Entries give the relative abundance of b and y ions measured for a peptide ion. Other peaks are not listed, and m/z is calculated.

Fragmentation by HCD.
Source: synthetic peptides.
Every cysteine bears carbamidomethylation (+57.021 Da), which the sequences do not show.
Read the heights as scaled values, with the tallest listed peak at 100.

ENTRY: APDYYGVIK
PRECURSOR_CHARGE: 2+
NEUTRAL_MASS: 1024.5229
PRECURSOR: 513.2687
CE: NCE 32
> m=147.113 h=15 [y1]
> m=169.097 h=11 [b2]
> m=260.197 h=9 [y2]
> m=284.124 h=6 [b3]
> m=359.265 h=1 [y3]
> m=416.287 h=7 [y4]
> m=429.224 h=1 [y7++]
> m=447.187 h=1 [b4]
> m=477.750 h=100 [y8++]
> m=579.350 h=11 [y5]
> m=742.413 h=16 [y6]
> m=766.341 h=2 [b7]
> m=857.440 h=36 [y7]
> m=954.493 h=7 [y8]

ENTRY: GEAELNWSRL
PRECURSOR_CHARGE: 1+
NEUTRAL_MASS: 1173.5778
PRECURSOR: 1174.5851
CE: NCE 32
> m=187.071 h=3 [b2]
> m=258.108 h=14 [b3]
> m=288.203 h=7 [y2]
> m=375.235 h=13 [y3]
> m=387.151 h=18 [b4]
> m=500.235 h=14 [b5]
> m=561.314 h=16 [y4]
> m=614.278 h=13 [b6]
> m=675.357 h=18 [y5]
> m=788.441 h=89 [y6]
> m=800.357 h=18 [b7]
> m=917.484 h=5 [y7]
> m=988.521 h=100 [y8]
> m=1043.490 h=49 [b9]

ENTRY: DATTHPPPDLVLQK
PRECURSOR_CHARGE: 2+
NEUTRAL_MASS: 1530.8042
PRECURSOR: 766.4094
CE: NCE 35
> m=147.113 h=28 [y1]
> m=187.071 h=9 [b2]
> m=275.171 h=22 [y2]
> m=288.119 h=7 [b3]
> m=388.255 h=28 [y3]
> m=389.167 h=3 [b4]
> m=455.274 h=12 [y8++]
> m=466.709 h=2 [b9++]
> m=487.324 h=8 [y4]
> m=503.800 h=16 [y9++]
> m=526.226 h=40 [b5]
> m=572.330 h=6 [y10++]
> m=600.408 h=14 [y5]
> m=623.278 h=9 [b6]
> m=708.896 h=2 [y13++]
> m=715.435 h=2 [y6]
> m=720.331 h=2 [b7]
> m=812.488 h=17 [y7]
> m=909.540 h=41 [y8]
> m=932.411 h=29 [b9]
> m=1006.593 h=100 [y9]
> m=1045.495 h=37 [b10]
> m=1143.652 h=3 [y10]
> m=1144.563 h=27 [b11]
> m=1257.647 h=8 [b12]
> m=1385.706 h=1 [b13]

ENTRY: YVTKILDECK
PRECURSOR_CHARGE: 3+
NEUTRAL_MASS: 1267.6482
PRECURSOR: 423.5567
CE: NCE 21
> m=147.113 h=1 [y1]
> m=246.644 h=1 [b4++]
> m=263.139 h=11 [b2]
> m=276.110 h=1 [y4++]
> m=303.186 h=1 [b5++]
> m=307.143 h=4 [y2]
> m=332.652 h=1 [y5++]
> m=359.729 h=1 [b6++]
> m=364.187 h=1 [b3]
> m=389.194 h=1 [y6++]
> m=417.242 h=1 [b7++]
> m=436.186 h=5 [y3]
> m=453.242 h=6 [y7++]
> m=481.763 h=1 [b8++]
> m=492.282 h=1 [b4]
> m=503.766 h=100 [y8++]
> m=551.213 h=10 [y4]
> m=553.300 h=39 [y9++]
> m=561.779 h=1 [b9++]
> m=605.366 h=2 [b5]
> m=664.297 h=9 [y5]
> m=718.450 h=1 [b6]
> m=777.381 h=12 [y6]
> m=833.477 h=1 [b7]
> m=905.476 h=1 [y7]
> m=1006.524 h=1 [y8]